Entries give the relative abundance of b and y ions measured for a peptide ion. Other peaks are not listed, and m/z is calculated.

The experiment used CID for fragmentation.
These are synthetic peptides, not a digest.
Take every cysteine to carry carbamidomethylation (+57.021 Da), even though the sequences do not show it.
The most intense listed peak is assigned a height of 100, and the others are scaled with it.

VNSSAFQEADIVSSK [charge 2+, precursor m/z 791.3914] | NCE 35
234.145 3 y2
301.151 3 b3
321.177 40 y3
360.200 3 y7(2+)
388.183 3 b4
420.245 30 y4
424.722 7 y8(2+)
459.220 15 b5
488.751 3 y9(2+)
533.329 17 y5
562.285 7 y10(2+)
597.804 2 y11(2+)
606.288 10 b6
641.320 5 y12(2+)
648.356 32 y6
684.836 20 y13(2+)
719.393 40 y7
734.347 23 b7
741.857 20 y14(2+)
848.436 60 y8
863.389 17 b8
934.427 12 b9
976.495 63 y9
1049.453 17 b10
1123.563 100 y10
1162.537 23 b11
1194.600 33 y11
1261.606 42 b12
1281.632 23 y12
1348.638 7 b13
1368.664 33 y13
1435.670 8 b14

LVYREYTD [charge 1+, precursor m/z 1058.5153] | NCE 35
376.223 3 b3
532.324 39 b4
661.367 33 b5
683.299 14 y5
824.430 26 b6
846.363 23 y6
925.478 100 b7
945.431 10 y7

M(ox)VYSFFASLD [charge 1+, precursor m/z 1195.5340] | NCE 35
410.174 2 b3
552.266 5 y5
644.275 5 b5
699.335 6 y6
786.367 5 y7
791.343 22 b6
862.380 38 b7
949.412 53 b8
1048.499 9 y9
1062.496 100 b9

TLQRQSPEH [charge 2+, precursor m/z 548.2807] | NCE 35
156.077 7 y1
215.139 5 b2
382.172 30 y3
441.215 22 y7(2+)
469.204 11 y4
470.746 26 b8(2+)
497.757 12 y8(2+)
499.299 21 b4
597.263 2 y5
627.357 15 b5
714.389 56 b6
753.364 7 y6
811.442 3 b7
881.422 13 y7
940.485 100 b8

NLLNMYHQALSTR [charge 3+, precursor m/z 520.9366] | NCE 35
228.134 8 b2
341.218 5 b3
363.199 2 y3
406.722 2 y7(2+)
476.283 2 y4
488.254 6 y8(2+)
543.263 1 b9(2+)
553.774 5 y9(2+)
586.302 1 b5
610.796 19 y10(2+)
667.338 100 y11(2+)
723.880 2 y12(2+)

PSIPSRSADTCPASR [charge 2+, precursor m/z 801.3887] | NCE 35
430.241 4 y4
560.762 2 y10(2+)
590.271 2 y5
638.362 4 b6
652.804 5 y12(2+)
691.319 100 y6
709.346 2 y13(2+)
752.862 2 y14(2+)
806.346 1 y7
877.383 4 y8
911.458 95 b9
964.415 8 y9
1012.506 2 b10
1172.536 3 b11
1340.626 2 b13
1427.658 3 b14

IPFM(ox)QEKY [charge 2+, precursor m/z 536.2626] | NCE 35
182.081 4 y1
211.144 3 b2
310.176 4 y2
431.194 7 y6(2+)
439.219 2 y3
445.726 3 b7(2+)
479.721 100 y7(2+)
505.248 9 b4
567.277 2 y4
633.307 4 b5
714.313 4 y5
762.349 17 b6
861.381 12 y6
890.444 10 b7
958.434 12 y7

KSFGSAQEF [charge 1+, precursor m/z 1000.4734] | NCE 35
363.203 4 b3
420.224 5 b4
423.187 34 y3
494.225 2 y4
507.256 12 b5
578.293 38 b6
581.257 4 y5
638.278 10 y6
706.352 51 b7
785.346 38 y7
835.394 100 b8
872.378 29 y8

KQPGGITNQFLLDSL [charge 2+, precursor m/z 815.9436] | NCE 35
257.161 6 b2
334.161 5 y3
341.698 4 b7(2+)
411.235 5 b4
447.245 9 y4
462.749 2 b9(2+)
468.257 2 b5
536.283 3 b10(2+)
560.329 11 y5
581.341 25 b6
592.825 16 b11(2+)
649.367 42 b12(2+)
682.388 16 b7
707.397 100 y6
750.396 96 b14(2+)
796.431 12 b8

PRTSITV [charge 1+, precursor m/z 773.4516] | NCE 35
219.134 2 y2
254.161 46 b2
332.218 1 y3
355.209 15 b3
419.250 5 y4
442.241 23 b4
520.298 63 y5
555.325 50 b5
656.373 100 b6
676.399 33 y6

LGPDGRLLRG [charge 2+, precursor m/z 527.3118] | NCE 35
232.140 2 y2
298.661 4 b6(2+)
307.708 5 y5(2+)
336.219 100 y6(2+)
345.224 4 y3
355.203 1 b7(2+)
383.193 4 b4
393.733 2 y7(2+)
411.745 1 b8(2+)
440.214 6 b5
442.259 7 y8(2+)
458.309 11 y4
470.770 8 y9(2+)
489.796 27 b9(2+)
596.315 3 b6
671.431 3 y6
709.399 2 b7
822.483 2 b8

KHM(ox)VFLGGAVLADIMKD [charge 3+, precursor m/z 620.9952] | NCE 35
197.094 1 y3(2+)
253.636 1 y4(2+)
262.140 7 y2
330.170 1 b5(2+)
386.712 2 b6(2+)
393.180 5 y3
403.210 3 y7(2+)
413.197 2 b3
415.223 3 b7(2+)
443.734 4 b8(2+)
452.744 4 y8(2+)
479.252 21 b9(2+)
488.263 9 y9(2+)
506.264 8 y4
512.265 5 b4
516.773 4 y10(2+)
528.787 31 b10(2+)
545.284 16 y11(2+)
585.329 41 b11(2+)
601.826 63 y12(2+)
659.333 5 b5
675.360 3 y13(2+)
678.361 11 b13(2+)
692.328 35 y6
724.895 2 y14(2+)
734.903 16 b14(2+)
772.417 7 b6
798.412 6 y15(2+)
800.423 100 b15(2+)
805.412 19 y7
829.439 5 b7
864.470 38 b16(2+)
866.942 8 y16(2+)
886.460 4 b8
904.481 5 y8
957.497 4 b9
975.518 1 y9
1056.566 3 b10

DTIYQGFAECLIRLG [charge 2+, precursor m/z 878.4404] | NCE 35
330.166 3 b3
345.224 33 y3
458.309 9 y4
493.229 4 b4
571.393 5 y5
621.288 5 b5
632.329 1 y11(2+)
678.309 3 b6
713.861 15 y12(2+)
731.423 15 y6
770.403 4 y13(2+)
784.382 100 b13(2+)
820.927 2 y14(2+)
825.378 8 b7
840.924 40 b14(2+)
860.466 20 y7
896.415 4 b8
931.503 14 y8
1025.457 8 b9
1078.571 5 y9
1135.593 20 y10
1185.488 3 b10
1263.651 8 y11
1298.572 6 b11
1411.656 25 b12
1426.715 3 y12
1567.757 1 b13